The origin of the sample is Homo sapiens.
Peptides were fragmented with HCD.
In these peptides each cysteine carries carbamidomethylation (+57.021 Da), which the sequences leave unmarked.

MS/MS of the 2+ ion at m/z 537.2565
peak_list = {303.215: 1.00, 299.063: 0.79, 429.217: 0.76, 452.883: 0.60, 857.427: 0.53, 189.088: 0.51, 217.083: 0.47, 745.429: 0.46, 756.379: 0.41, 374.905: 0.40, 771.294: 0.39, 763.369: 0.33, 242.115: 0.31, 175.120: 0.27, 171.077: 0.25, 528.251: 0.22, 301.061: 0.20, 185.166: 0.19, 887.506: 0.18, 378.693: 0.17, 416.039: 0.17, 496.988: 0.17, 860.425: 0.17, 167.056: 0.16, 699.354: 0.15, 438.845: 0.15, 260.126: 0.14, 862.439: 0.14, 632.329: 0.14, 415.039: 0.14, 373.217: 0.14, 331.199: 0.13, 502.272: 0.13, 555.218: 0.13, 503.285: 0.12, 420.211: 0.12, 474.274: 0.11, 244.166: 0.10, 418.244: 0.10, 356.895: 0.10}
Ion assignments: y1 +R = 175.120, y2 +K = 303.215, y3 +D = 418.244, y6 +GSH = 699.354, y7 +G = 756.379, y7++ = 378.693, y8 +T = 857.427, y8++ = 429.217, b2 +SE = 217.083, b8 = 771.294, y8-H2O++ = 420.211, a2 = 189.088, precursor-H2O++ = 528.251
Sequence: SETGGSHDKR 99%
Mods: none; Mass error: +8.1 ppm; Explained intensity: 46%; Stretches of unproven order: S1-E2, G5-H7